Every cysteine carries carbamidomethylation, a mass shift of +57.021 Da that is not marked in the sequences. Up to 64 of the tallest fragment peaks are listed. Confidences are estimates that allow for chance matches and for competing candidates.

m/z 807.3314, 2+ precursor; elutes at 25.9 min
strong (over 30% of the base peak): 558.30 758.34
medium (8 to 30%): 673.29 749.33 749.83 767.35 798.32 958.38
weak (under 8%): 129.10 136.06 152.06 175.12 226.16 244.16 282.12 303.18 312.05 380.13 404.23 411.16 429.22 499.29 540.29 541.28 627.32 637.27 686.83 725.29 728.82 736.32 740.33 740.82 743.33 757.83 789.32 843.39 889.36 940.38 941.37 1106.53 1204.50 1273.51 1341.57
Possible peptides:
#1 SAGGREDSES(ph)PGTQR, probability 0.99
Mods: phosphorylation on S10
Molecular formula: C58H97N22O30P
Monoisotopic mass: 1612.6479 Da
Explained intensity: 70%
Bonds covered: 7 of 14
From protein: Jupiter microtubule associated homolog 1 (Jpt1, Q6AXU6)
Location: 65-79
Taxon: Rattus norvegicus
Order not fixed by the main ion series: S1-R5, E6-D7, S8-E9, P11-G12
Assignments: 175.12 (y1); 303.18 (y2); 404.23 (y3); 558.30 (y5); 725.29 (y6); 941.37 (y8); 429.22 (b5); 673.29 (b7); 889.36 (b9); 540.29 (y5-H2O); 627.32 (y6-H3PO4); 843.39 (y8-H3PO4); 958.38 (b10-H3PO4); 758.34 (precursor-H3PO4²⁺); 798.32 (precursor-H2O²⁺)

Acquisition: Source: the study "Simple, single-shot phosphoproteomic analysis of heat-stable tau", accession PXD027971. Species listed for the study: Macaca mulatta and Rattus norvegicus. The protease used was trypsin. Spectra were acquired on Q Exactive.